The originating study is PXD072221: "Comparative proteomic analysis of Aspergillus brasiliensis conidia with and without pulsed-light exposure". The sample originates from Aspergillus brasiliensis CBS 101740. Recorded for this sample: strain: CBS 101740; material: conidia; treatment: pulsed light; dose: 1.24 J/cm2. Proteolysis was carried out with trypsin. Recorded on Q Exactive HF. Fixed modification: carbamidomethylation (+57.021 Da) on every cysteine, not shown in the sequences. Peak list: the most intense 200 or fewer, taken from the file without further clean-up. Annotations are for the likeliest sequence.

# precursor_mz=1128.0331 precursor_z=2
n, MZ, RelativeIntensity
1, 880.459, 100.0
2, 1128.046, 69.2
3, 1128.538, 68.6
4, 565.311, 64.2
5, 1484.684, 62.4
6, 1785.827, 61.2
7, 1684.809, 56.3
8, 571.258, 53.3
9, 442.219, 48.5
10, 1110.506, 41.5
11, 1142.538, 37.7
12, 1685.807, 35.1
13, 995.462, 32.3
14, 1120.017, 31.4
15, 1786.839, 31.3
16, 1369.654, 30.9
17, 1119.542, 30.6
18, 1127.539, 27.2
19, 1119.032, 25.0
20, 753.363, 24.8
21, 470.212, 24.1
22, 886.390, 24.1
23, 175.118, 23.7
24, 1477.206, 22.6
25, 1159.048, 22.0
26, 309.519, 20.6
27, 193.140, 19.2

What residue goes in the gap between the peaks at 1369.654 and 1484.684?
Delta = 115.030; match: aspartate (D) (residue mass 115.027).

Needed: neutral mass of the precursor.
Take the m/z, subtract 1.00728, multiply what remains by 2, and you get 2254.052 Da.

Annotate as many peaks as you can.
175.118 = y1 | 442.219 = a4 | 470.212 = b4 | 565.311 = y4 | 571.258 = b5 | 753.363 = b7-H2O | 880.459 = y7 | 886.390 = b8 | 995.462 = y8 | 1119.032 = precursor-H2O++ | 1119.542 = precursor-H2O++ 13C | 1142.538 = y9 | 1369.654 = y11 | 1484.684 = y12 | 1684.809 = y14 | 1685.807 = y14 13C | 1785.827 = y15 | 1786.839 = y15 13C

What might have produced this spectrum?
FANHTSLDNLFDSLDNIYR (prob. 90%)

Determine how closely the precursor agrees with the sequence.
Theory gives m/z 1128.0400; the error is then -6.1 ppm.

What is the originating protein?
Uncharacterized protein (ASPBRDRAFT_119451, A0A1L9USW0), residues 358 to 376.

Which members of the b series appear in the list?
b4, b5 and b8.